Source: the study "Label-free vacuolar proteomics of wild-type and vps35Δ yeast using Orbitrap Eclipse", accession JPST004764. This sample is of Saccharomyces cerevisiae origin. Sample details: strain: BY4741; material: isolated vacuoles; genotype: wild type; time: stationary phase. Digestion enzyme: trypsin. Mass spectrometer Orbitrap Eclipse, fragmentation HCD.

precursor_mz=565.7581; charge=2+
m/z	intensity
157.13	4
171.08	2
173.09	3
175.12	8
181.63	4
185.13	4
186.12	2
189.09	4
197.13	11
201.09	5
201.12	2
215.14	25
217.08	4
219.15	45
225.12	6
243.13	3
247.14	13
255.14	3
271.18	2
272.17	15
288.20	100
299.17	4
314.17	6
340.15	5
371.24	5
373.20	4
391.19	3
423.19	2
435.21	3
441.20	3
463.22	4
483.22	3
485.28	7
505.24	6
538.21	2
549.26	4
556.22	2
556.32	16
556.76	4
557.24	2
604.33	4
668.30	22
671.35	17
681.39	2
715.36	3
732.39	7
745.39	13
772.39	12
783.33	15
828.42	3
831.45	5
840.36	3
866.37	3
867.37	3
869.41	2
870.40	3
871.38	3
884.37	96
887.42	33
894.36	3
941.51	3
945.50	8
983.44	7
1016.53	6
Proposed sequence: FVTDYNSER
Conf.: very high
Modified residues: none
Molecular formula: C49H71N13O18
Theoretical neutral mass: 1129.5040 Da
Explained intensity: 37%
Backbone bonds with an ion: 7 of 8
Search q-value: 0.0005
From protein: Metal resistance protein YCF1 (YCF1, P39109)
Residues: 314-322
Neutral mass: 1129.502 Da
Order not fixed by the main ion series: S7-E8
Interpreted peaks:
884.37	y7
219.15	a2
668.30	y5
783.33	y6
247.14	b2
175.12	y1
983.44	y8
505.24	y4
556.76	precursor-H2O^2
463.22	b4
483.22	y8-H2O^2
391.19	y3
866.37	y7-H2O
557.24	precursor-NH3^2